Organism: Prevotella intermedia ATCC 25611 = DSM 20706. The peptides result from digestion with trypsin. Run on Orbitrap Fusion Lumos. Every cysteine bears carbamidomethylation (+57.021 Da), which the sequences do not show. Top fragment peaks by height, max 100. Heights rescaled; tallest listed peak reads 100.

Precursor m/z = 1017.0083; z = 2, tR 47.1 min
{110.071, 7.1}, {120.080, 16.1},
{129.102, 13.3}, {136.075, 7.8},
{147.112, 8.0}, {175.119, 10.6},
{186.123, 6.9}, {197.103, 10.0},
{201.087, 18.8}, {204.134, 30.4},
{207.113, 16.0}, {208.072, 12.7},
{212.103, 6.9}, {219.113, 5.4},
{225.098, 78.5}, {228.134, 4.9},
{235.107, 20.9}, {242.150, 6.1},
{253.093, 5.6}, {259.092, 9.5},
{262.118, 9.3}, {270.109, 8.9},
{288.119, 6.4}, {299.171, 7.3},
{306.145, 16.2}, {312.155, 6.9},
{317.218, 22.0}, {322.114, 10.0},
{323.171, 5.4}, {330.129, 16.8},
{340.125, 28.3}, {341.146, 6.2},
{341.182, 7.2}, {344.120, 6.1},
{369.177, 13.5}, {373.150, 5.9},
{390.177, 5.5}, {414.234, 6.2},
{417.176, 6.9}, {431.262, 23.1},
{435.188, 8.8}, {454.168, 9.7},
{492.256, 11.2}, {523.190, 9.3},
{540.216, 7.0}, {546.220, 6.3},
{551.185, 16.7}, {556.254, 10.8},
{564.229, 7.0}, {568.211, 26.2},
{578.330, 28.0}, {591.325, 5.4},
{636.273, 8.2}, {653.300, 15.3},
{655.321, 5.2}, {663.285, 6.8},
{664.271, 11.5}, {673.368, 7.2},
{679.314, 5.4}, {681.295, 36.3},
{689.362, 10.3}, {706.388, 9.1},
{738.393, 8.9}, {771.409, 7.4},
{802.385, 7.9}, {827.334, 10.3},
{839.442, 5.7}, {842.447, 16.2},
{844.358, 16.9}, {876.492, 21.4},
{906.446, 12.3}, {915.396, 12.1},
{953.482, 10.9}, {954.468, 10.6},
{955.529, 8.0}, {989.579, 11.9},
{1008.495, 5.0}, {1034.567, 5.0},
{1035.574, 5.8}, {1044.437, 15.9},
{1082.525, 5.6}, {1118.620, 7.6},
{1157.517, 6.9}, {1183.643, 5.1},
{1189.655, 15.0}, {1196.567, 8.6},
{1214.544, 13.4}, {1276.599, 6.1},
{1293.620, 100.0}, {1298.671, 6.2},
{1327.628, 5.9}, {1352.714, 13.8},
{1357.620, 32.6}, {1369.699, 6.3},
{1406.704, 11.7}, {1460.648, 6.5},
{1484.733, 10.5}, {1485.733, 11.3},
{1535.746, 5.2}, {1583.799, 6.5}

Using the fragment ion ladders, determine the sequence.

The uncharged mass of the precursor at m/z 1017.0083 (2+) is 2032.002 Da.

y ions read from the C-terminal end; the starting point is water plus a proton (19.018):
y1 147.112: +128.094 = K
y2 204.134: +57.022 = G
y3 317.218: +113.084 = L/I
y4 431.262: +114.044 = N
y5 578.330: +147.068 = F
y6 706.388: +128.058 = Q
y8 876.492: +170.104 = a gap consistent with A + V, or G + L/I
y9 989.579: +113.087 = L/I
y10 1118.620: +129.041 = E
y11 1189.655: +71.035 = A
y12 1352.714: +163.059 = Y
Between the last y ion and the whole peptide (MH+): 680.30 = a stretch that the mass alone does not identify

Starting from a proton (1.007), the b series reads from the N-terminus:
b2 225.098: +224.091 = a gap consistent with H + S
b3 340.125: +115.027 = D
b4 454.168: +114.043 = N
b5 568.211: +114.043 = N
b6 681.295: +113.084 = L/I
b7 844.358: +163.063 = Y
b8 915.396: +71.038 = A
b9 1044.437: +129.041 = E
b10 1157.517: +113.080 = L/I
b11 1214.544: +57.027 = G
b12 1327.628: +113.084 = L/I

Together the steps give {224.091}DNNLYAELGLQFNLGK, with each open stretch written as its mass. L stands for leucine or isoleucine, which have the same mass.

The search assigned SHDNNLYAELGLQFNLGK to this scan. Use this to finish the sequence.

- SH: calculated 224.091, observed 224.091
Peptide mass: 2032.001 Da (calculated).

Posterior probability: 0.99
Matched peaks: 110.071 = H immonium, 120.080 = F immonium, 129.102 = y(1)-H2O, 136.075 = Y immonium, 147.112 = y(1), 186.123 = y(2)-H2O, 197.103 = a(2), 201.087 = internal AE, 204.134 = y(2), 207.113 = internal YA-CO, 225.098 = b(2), 228.134 = internal NL, 235.107 = internal YA, 242.150 = internal LQ, 253.093 = internal HD, 262.118 = internal FN, 299.171 = internal GLQ, 317.218 = y(3), 322.114 = b(3)-H2O, 340.125 = b(3), 344.120 = internal DNN, 390.177 = internal QFN, 414.234 = y(4)-NH3, 431.262 = y(4), 454.168 = b(4), 540.216 = a(5), 551.185 = b(5)-NH3, 568.211 = b(5), 578.330 = y(5), 653.300 = a(6), 663.285 = b(6)-H2O, 664.271 = b(6)-NH3, 681.295 = b(6), 689.362 = y(6)-NH3, 706.388 = y(6), 827.334 = b(7)-NH3, 844.358 = b(7), 876.492 = y(8), 906.446 = b(16)-H2O++, 915.396 = b(8), 989.579 = y(9), 1008.495 = parent-NH3++, 1044.437 = b(9), 1118.620 = y(10), 1157.517 = b(10), 1189.655 = y(11), 1214.544 = b(11), 1327.628 = b(12), 1352.714 = y(12)